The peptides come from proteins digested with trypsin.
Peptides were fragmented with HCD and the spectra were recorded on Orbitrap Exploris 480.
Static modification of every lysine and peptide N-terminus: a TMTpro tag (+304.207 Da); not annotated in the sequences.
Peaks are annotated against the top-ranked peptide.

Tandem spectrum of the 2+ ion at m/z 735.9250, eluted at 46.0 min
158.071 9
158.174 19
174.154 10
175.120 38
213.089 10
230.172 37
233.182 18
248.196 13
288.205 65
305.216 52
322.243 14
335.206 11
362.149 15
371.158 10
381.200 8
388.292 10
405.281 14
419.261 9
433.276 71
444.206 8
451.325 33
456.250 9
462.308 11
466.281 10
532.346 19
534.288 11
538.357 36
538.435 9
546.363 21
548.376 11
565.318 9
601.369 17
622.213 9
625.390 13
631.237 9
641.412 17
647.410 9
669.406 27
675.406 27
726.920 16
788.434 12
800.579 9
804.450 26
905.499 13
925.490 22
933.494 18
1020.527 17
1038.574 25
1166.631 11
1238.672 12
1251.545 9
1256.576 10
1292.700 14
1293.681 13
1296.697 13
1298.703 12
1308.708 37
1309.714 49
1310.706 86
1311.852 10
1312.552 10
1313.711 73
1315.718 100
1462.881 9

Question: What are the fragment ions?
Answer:
whole tag 305.216
a1 405.281
b1 433.276
y1 451.325
y2 538.357
b2 546.363
a3 647.410
b3 675.406
prec-H2O^2 726.920
b4 804.450
a5 905.499
y5 925.490
b5 933.494
b6 1020.527
y6 1038.574

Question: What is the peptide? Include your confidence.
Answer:
1) QLEEESK | high, 99%

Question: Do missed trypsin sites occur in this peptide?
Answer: No, none.